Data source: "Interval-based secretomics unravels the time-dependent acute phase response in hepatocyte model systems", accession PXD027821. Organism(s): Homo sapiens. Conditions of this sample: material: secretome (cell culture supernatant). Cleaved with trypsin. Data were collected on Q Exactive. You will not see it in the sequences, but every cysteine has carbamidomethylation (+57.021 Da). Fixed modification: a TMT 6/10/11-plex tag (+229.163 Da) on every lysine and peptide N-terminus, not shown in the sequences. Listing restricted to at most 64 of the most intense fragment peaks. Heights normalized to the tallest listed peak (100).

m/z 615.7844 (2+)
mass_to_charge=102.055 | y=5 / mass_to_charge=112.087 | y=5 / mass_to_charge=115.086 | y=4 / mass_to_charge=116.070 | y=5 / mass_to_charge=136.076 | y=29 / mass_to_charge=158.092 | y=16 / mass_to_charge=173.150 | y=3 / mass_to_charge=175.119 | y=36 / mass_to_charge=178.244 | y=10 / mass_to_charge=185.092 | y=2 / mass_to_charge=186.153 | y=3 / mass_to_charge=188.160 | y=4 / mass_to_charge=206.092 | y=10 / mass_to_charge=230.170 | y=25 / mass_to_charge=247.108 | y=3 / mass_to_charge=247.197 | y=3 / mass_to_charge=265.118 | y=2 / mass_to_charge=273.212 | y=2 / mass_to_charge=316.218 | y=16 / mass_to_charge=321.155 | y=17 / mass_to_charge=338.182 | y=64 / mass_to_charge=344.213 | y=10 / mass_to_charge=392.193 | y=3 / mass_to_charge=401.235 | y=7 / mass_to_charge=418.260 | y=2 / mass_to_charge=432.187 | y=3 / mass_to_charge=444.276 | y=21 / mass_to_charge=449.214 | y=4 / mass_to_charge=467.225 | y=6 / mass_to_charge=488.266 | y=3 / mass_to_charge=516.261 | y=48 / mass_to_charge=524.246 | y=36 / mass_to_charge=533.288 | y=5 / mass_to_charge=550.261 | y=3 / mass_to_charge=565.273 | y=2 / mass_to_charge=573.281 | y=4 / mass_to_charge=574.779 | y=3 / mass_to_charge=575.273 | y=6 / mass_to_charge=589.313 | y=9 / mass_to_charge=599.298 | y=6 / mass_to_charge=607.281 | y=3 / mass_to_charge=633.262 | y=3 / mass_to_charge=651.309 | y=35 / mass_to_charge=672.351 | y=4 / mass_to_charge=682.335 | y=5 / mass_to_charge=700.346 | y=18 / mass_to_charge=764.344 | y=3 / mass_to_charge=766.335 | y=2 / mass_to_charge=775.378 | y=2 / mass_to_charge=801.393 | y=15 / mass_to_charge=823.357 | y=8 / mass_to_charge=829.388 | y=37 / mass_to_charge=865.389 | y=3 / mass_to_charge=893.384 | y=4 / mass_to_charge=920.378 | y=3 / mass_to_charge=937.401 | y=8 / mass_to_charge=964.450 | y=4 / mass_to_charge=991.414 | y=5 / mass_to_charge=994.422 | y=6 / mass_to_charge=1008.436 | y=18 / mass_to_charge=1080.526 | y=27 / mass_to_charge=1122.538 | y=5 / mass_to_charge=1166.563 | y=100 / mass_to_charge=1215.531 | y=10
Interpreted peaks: 175.119 [y(1) +R] | 338.182 [y(2) +Y] | 467.225 [y(3) +E] | 344.213 [b(1) +N] | 401.235 [b(2) +G] | 516.261 [b(3) +D] | 764.344 [b(5) +TM(ox)] | 893.384 [b(6) +E] | 158.092 [y(1)-NH3] | 321.155 [y(2)-NH3] | 449.214 [y(3)-H2O] | 550.261 [y(4)-CH4SO] | 651.309 [y(5)-CH4SO] | 766.335 [y(6)-CH4SO] | 823.357 [y(7)-CH4SO] | 599.298 [b(4)-H2O] | 700.346 [b(5)-CH4SO] | 829.388 [b(6)-CH4SO] | 316.218 [a(1)] | 488.266 [a(3)] | 865.389 [a(6)] | 102.055 [E immonium] | 112.087 [R-NH3 immonium] | 136.076 [Y immonium] | 230.170 [intact tag]
Possible identities:
- NGDTM(ox)EYR | 99%
Mods: oxidation on M5
Elemental formula: C47[13C]4H80N13[15N]O19S
Monoisotopic mass: 1229.5549 Da
Explained intensity: 53%
Source protein: Talin-1 (TLN1, Q9Y490)
Organism: Homo sapiens
Observed mass: 1229.554 Da